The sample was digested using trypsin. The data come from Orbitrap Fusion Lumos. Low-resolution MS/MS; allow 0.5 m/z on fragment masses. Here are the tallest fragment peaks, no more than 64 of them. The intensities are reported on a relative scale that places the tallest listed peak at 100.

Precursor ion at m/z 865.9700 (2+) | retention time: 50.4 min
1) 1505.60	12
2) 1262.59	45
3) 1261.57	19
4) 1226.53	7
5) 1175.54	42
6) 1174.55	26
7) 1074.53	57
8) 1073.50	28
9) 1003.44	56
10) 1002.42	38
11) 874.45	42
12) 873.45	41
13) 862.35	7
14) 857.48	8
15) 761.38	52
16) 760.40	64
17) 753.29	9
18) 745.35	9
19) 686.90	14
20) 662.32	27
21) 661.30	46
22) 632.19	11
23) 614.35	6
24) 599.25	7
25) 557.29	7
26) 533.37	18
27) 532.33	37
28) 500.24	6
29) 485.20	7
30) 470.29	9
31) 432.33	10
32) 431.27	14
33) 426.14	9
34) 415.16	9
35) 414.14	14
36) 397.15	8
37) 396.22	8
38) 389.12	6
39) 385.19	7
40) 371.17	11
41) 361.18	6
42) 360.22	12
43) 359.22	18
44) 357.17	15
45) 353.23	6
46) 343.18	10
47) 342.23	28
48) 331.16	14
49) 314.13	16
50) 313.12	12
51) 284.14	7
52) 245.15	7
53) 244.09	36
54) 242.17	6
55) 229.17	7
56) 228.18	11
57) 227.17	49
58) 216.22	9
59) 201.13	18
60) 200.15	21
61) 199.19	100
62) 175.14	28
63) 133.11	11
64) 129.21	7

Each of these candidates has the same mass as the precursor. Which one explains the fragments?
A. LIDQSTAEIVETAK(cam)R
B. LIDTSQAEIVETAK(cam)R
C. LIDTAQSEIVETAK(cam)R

Option: A; peptide: LIDQSTAEIVETAK(cam)R.

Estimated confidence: 90%
Fragment ions:
175.14,y1
360.22,y2
431.27,y3
532.33,y4
661.30,y5
760.40,y6
873.45,y7
1002.42,y8
1073.50,y9
1174.55,y10
1261.57,y11
753.29,y13++
227.17,b2
342.23,b3
470.29,b4
557.29,b5
414.14,y3-NH3
199.19,a2
314.13,a3
533.37,y4 M+1